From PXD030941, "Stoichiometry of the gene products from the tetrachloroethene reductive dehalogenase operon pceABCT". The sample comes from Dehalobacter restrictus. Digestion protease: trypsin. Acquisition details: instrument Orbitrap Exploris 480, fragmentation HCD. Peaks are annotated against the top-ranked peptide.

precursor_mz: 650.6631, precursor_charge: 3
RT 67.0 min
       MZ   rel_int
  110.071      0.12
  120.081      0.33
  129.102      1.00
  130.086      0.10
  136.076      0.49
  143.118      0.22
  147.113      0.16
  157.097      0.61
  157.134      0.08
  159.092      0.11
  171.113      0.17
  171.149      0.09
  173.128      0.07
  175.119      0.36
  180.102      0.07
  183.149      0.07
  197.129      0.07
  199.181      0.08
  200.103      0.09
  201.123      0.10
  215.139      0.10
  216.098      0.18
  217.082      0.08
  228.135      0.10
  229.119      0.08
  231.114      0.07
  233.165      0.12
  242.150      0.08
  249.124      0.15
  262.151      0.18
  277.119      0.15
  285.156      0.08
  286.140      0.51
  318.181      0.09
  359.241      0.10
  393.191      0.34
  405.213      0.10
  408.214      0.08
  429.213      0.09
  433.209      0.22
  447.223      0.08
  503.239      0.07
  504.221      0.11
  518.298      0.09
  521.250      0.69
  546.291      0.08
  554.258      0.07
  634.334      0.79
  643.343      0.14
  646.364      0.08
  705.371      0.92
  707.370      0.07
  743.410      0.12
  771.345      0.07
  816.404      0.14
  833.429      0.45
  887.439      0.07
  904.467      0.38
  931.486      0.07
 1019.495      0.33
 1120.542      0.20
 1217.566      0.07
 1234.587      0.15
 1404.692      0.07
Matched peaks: y1 +R at 175.119; y2 +S at 262.151; y3 +M at 393.191; y4 +Q at 521.250; y5 +L at 634.334; y6 +A at 705.371; y7 +Q at 833.429; y8 +A at 904.467; y9 +D at 1019.495; y10 +T at 1120.542; y11 +N at 1234.587; y13 +GL at 1404.692; b2 +GV at 157.097; b3 +E at 286.140; b4 +F at 433.209; b5 +I at 546.291; b9 at 931.486; y4-H2O at 503.239; y4-NH3 at 504.221; y7-NH3 at 816.404; y7-H2O^2 at 408.214; y8-NH3 at 887.439; y11-NH3 at 1217.566; a2 at 129.102; a4 at 405.213; a5 at 518.298; internal IG-CO at 143.118; internal IG at 171.113; internal AQ at 200.103; internal VE-CO at 201.123; internal NT at 216.098; internal TD at 217.082; internal LN at 228.135; internal VE at 229.119; internal LQ at 242.150; internal EF-CO at 249.124; internal EF at 277.119; internal GLN at 285.156; internal FIG at 318.181; internal EFIG at 447.223; immonium F at 120.081
Hits: {"GVEFIGLNTDAQALQMSR": 0.99}
PTMs: none | Molecular formula: C83H136N24O28S | Matched intensity: 80% | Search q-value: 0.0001 | Source protein: Cell division protein FtsZ (ftsZ, A0A857DJR7) | Location: 37-54 | Protein's organism: Dehalobacter restrictus | Neutral mass: 1948.967 Da | Residues the ladder does not order: G1-V2, G6-L7